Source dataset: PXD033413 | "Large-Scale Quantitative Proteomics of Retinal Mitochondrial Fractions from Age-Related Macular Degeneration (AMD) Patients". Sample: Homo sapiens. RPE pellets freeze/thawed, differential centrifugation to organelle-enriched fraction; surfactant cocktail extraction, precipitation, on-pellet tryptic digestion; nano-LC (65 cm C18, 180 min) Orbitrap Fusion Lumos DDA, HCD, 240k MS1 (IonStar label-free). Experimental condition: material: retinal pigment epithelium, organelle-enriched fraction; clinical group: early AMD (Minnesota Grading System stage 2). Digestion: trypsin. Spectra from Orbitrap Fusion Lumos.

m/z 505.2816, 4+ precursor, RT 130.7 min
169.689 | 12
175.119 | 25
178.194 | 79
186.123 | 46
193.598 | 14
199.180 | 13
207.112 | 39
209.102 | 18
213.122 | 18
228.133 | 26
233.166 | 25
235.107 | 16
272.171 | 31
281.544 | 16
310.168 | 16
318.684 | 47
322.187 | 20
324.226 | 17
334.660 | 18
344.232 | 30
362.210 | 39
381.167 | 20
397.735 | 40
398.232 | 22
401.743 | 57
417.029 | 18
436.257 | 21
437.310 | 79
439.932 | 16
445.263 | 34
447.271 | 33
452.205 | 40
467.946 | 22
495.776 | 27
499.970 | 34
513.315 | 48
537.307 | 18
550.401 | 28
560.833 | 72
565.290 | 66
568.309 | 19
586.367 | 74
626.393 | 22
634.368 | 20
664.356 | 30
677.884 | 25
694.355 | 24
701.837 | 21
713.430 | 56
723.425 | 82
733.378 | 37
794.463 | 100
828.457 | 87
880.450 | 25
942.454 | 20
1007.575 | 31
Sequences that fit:
1) GWHALVSFLNVAHNAILR - very high, 99%
Mods: none; Mass error: -1.8 ppm; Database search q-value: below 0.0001; Protein: Retinal-specific phospholipid-transporting ATPase ABCA4 (ABCA4, P78363); Position in protein: 1623-1640; Precursor neutral mass: 2017.097 Da; Order taken from the database: G1-H3, N14-L17
Fragment annotation: 175.12 = y1 | 207.11 = internal SF-CO | 209.10 = internal HA | 228.13 = internal LN | 235.11 = internal SF | 322.19 = internal HAL | 381.17 = b3 | 397.74 = y7++ | 447.27 = y8++ | 452.21 = b4 | 495.78 = y9-NH3++ | 560.83 = y10++ | 565.29 = b5 | 586.37 = y5 | 634.37 = y11++ | 664.36 = b6 | 677.88 = y12++ | 723.43 = y6 | 733.38 = b7-H2O | 794.46 = y7 | 880.45 = b8-H2O | 1007.58 = y9